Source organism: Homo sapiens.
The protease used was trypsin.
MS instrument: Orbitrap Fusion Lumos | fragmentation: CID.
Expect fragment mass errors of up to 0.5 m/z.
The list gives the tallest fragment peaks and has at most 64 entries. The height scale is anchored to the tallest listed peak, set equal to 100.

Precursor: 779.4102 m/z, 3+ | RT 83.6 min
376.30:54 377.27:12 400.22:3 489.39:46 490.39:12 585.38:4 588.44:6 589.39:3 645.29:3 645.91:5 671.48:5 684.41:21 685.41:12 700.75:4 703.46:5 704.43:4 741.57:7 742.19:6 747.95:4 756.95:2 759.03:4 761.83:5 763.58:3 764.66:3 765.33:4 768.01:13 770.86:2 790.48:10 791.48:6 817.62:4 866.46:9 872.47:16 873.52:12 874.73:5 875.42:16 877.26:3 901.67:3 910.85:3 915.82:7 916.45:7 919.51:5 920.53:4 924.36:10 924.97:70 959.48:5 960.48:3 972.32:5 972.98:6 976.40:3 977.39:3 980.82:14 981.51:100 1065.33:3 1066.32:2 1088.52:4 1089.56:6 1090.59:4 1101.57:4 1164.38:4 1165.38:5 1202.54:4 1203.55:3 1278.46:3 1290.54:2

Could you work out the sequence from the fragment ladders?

Neutral precursor mass: 2335.209 Da, from m/z 779.4102 at charge 3+.

Stepping through the y ions from the C-terminus, beginning from water plus a proton (19.018):
y1 376.30: +357.28 = K(+229.16)
y2 489.39: +113.09 = L/I
y3 588.44: +99.05 = V
y4 703.46: +115.02 = D
y5 790.48: +87.02 = S
y6 919.51: +129.03 = E
Gap from the last y ion to MH+: 1416.71 = a gap of unknown composition

The b ions, taken from the N-terminus, build up from a proton (1.007):
b2 400.22: +399.21 = possibly A + V, or G + L/I, after taking off the terminal +229.16 (order not shown)
b4 585.38: +185.16 = possibly A + N, or G + Q (order not shown)
b5 684.41: +99.03 = V
b6 741.57: +57.16 = G
b7 872.47: +130.90 = M
b8 959.48: +87.01 = S
b9 1088.52: +129.04 = E
b10 1202.54: +114.02 = N

The complement of y 919.51 lies 215.17 from b 1202.54: possibly N + T, or Q + S (order not shown)

Partial sequence: [gap 399.21][gap 185.16]VGMSEN[gap 215.17]ESDVLK(+229.16). Each L may be isoleucine.

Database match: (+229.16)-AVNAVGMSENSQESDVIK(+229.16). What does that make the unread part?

Gap 399.21 -> (+229.16)-AV (399.268)
Gap 185.16 -> NA (185.080)
Gap 215.17 -> SQ (215.091)
Its calculated mass is 2335.210 Da, and the precursor gives 2335.209.

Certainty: almost certain
Ion assignments:
376.30 y1
489.39 y2
588.44 y3
703.46 y4
790.48 y5
919.51 y6
400.22 b2
585.38 b4
684.41 b5
741.57 b6
872.47 b7
959.48 b8
1088.52 b9
1202.54 b10
645.29 b11++
924.36 b16++
980.82 b17++
377.27 y1 13C
490.39 y2 13C
791.48 y5 13C
873.52 b7 13C
920.53 y6 13C
960.48 b8 13C
1203.55 b10 13C